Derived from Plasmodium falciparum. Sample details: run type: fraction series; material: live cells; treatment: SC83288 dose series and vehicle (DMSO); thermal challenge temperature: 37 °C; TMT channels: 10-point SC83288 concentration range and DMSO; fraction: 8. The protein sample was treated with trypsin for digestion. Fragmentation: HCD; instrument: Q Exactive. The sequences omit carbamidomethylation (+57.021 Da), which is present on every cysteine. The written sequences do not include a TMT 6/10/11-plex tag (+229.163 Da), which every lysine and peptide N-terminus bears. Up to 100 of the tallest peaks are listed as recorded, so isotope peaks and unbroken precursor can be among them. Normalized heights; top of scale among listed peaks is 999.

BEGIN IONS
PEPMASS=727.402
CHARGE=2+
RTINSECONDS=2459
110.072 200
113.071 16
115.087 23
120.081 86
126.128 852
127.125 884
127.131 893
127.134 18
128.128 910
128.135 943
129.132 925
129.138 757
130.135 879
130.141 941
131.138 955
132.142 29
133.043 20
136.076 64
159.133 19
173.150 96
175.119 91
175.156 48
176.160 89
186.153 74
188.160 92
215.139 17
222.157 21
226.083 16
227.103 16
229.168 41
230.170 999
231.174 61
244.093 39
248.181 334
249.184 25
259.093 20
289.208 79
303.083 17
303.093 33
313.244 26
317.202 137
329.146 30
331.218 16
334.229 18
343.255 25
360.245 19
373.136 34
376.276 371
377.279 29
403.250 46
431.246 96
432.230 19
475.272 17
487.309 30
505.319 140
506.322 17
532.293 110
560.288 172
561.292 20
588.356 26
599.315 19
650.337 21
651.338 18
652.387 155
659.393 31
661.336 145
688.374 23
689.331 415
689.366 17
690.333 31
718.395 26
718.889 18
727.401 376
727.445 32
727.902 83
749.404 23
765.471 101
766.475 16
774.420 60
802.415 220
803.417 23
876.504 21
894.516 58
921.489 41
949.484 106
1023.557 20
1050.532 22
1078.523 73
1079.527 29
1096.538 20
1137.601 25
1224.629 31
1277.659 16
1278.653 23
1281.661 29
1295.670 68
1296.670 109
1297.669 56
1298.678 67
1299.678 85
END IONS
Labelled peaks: whole tag (230.170); tag reporter (131.138); tag reporter (128.135); tag reporter (130.141); tag reporter (129.132); tag reporter (128.128); tag reporter (127.131); tag reporter (127.125); tag reporter (130.135); tag reporter (126.128); tag reporter (129.138); b4+ (689.331); precursor++ (727.401); y1+ (376.276); b5+ (802.415); b3+ (560.288); y3+ (652.387); a4+ (661.336); y2+ (505.319); b1+ (317.202); a3+ (532.293); b6+ (949.484); y4+ (765.471); b2+ (431.246); imm F (120.081); precursor++ isotope (727.902); a1+ (289.208); b7+ (1078.523); whole tag isotope (231.174); a5+ (774.420); y5+ (894.516); a2+ (403.250); a6+ (921.489); internal NEE (373.136); b4+ isotope (690.333); y2-H2O+ (487.309); tag reporter isotope (132.142); b7+ isotope (1079.527); y1+ isotope (377.279); precursor-H2O++ (718.395); y7+ (1137.601); b5+ isotope (803.417); a7+ (1050.532); y5-H2O+ (876.504); y6+ (1023.557); b3+ isotope (561.292); tag reporter (127.134); y2+ isotope (506.322); y4+ isotope (766.475)
Sequence: SNEELFEK
How sure: firm, 99%
Protein match: 26S proteasome regulatory subunit RPN6 (PF3D7_1402300, Q8IM66)
Residues: 61-68
Neutral mass: 1452.789 Da